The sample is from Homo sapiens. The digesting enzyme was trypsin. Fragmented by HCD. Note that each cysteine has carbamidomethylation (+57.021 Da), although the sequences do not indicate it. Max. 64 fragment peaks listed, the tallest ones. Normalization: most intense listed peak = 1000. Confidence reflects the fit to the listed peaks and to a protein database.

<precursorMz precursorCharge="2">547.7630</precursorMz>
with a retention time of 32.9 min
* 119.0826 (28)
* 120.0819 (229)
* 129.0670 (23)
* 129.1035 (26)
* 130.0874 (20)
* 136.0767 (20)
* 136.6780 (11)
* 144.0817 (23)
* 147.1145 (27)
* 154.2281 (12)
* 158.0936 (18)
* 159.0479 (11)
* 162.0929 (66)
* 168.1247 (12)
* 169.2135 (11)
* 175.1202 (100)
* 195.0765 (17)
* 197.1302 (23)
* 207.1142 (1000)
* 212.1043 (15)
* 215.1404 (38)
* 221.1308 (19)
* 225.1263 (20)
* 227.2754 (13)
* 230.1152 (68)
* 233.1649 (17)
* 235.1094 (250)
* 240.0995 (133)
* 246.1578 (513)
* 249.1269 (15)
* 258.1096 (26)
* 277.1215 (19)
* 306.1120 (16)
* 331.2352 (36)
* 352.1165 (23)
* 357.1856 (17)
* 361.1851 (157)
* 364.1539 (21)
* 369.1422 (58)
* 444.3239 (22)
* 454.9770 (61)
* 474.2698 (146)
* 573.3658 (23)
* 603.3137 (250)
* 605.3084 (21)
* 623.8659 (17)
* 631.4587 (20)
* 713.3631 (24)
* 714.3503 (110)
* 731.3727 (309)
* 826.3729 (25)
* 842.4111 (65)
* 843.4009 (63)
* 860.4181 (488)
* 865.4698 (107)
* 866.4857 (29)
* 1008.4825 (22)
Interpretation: SFQ[+0.9840]QELDAR (confident, 99%)
Elemental formula: C46H71N13O18
Calculated monoisotopic mass: 1093.5040 Da
Precursor error: +6.8 ppm
Intensity explained: 77%
Cleavages seen: 7 of 8
From protein: Translin-associated protein X (TSNAX, Q99598)
Protein positions: 41-49
Measured neutral mass: 1093.511 Da
Identified fragments:
mz,ion
120.0819,imm. F
158.0936,y1-NH3
175.1202,y1
207.1142,a2
230.1152,int Q[+0.9840]Q-CO
235.1094,b2
246.1578,y2
249.1269,int FQ[+0.9840]-CO
258.1096,int Q[+0.9840]Q
277.1215,int FQ[+0.9840]
357.1856,y6-H2O^2
361.1851,y3
364.1539,b3
474.2698,y4
603.3137,y5
713.3631,y6-H2O
714.3503,y6-NH3
731.3727,y6
842.4111,y7-H2O
860.4181,y7